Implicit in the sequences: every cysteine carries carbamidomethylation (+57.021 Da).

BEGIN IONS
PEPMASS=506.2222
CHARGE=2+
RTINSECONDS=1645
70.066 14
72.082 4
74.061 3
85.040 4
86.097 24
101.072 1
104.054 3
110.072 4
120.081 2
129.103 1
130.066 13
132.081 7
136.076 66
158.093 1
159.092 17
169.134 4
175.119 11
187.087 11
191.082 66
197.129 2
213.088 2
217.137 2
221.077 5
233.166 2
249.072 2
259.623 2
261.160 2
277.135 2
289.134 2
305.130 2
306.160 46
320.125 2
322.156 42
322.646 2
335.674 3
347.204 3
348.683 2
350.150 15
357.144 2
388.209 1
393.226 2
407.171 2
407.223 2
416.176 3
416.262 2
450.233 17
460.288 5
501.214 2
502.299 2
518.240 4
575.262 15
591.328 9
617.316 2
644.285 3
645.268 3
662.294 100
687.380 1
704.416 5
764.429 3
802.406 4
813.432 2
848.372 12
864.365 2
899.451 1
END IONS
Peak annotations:
* 175.119 = y1 +R
* 306.160 = y2 +M
* 518.240 = y4 +PD
* 259.623 = y4^2
* 575.262 = y5 +G
* 662.294 = y6 +S
* 848.372 = y7 +W
* 350.150 = b2 +YW
* 158.093 = y1-17
* 289.134 = y2-17
* 501.214 = y4-17
* 644.285 = y6-18
* 645.268 = y6-17
* 322.646 = y6-18^2
* 416.176 = y7-17^2
* 322.156 = a2
* 213.088 = int(PD)
* 357.144 = int(SGPD)
* 70.066 = immonium P
* 104.054 = immonium M
* 136.076 = immonium Y
* 159.092 = immonium W
First choice: YWSGPDMR
Match probability: 0.99
Modified residues: none
Molecular formula: C45H62N12O13S
Calculated monoisotopic mass: 1010.4280 Da
Error: +1.8 ppm
Stretches of unproven order: P5-D6
Likely interfering peptide: LHHQTPVIMLTAR, charge 3, m/z 506.29; its peaks: y3 347.204, b3 388.209, y4 460.288, y5 591.328, b5 617.316, y6 704.416, b7 813.432

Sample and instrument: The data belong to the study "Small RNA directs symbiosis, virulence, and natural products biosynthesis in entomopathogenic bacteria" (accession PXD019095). The sample was prepared from Photorhabdus laumondii. The digestion used trypsin. Acquisition instrument: Q Exactive.